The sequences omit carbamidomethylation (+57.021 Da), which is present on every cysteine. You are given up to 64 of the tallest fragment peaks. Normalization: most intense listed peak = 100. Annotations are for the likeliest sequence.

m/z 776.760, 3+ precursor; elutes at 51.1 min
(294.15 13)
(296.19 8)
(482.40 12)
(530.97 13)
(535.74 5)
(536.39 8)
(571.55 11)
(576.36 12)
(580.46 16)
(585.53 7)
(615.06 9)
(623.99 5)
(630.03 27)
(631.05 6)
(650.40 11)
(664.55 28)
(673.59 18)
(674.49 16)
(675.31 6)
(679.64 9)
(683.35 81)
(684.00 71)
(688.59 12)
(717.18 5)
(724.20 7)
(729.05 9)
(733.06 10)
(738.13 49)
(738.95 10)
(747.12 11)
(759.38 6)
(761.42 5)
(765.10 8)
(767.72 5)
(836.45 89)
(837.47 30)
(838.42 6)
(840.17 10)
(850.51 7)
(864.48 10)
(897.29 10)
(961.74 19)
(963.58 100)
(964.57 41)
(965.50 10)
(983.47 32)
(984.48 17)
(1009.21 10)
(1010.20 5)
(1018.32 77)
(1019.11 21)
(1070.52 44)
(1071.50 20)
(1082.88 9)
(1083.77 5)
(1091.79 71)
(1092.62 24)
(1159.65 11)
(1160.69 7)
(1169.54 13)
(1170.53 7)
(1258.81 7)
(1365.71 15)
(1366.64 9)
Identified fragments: 294.15: y2 +FK, 650.40: y5 +NEL, 836.45: y7 +GE, 983.47: y8 +F, 1070.52: y9 +S, 535.74: y9²⁺, 1169.54: y10 +V, 585.53: y10²⁺, 1365.71: y12 +PV, 683.35: y12²⁺, 733.06: y13²⁺ +V, 864.48: b9, 963.58: b10 +V, 482.40: b10²⁺, 530.97: b11²⁺ +P, 1159.65: b12 +V, 580.46: b12²⁺, 1258.81: b13 +V, 630.03: b13²⁺, 673.59: b14²⁺ +S, 747.12: b15²⁺ +F, 840.17: b17²⁺ +GE, 961.74: b19²⁺ +NE, 1018.32: b20²⁺ +L, 1091.79: b21²⁺ +F, 761.42: y6-H2O, 571.55: b12-H2O²⁺, 738.13: b15-H2O²⁺, 1009.21: b20-H2O²⁺, 536.39: y4 or b5, 664.55: b14-H2O²⁺ or b7, 897.29: b18²⁺ or y17²⁺, 837.47: y7+i, 964.57: b10+i, 984.48: y8+i, 1071.50: y9+i, 1160.69: b12+i, 1170.53: y10+i, 1366.64: y12+i
Match: IALTHGASLVPVVSFGENELFK
ID confidence: 0.99
Other contenders: none
Modified residues: none; Formula: C108H170N26O31; Intensity explained: 77%; Backbone bonds with an ion: 11 of 21; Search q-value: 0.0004; Precursor neutral mass: 2327.258 Da

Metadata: Experimental condition: run type: standard; material: synthetic tryptic peptide pool. The peptide ions were fragmented by CID; the mass spectrometer was Orbitrap Fusion ETD. Fragments were measured at unit resolution, so match them within 0.5 m/z. No biological sample was used; the peptides were synthesised.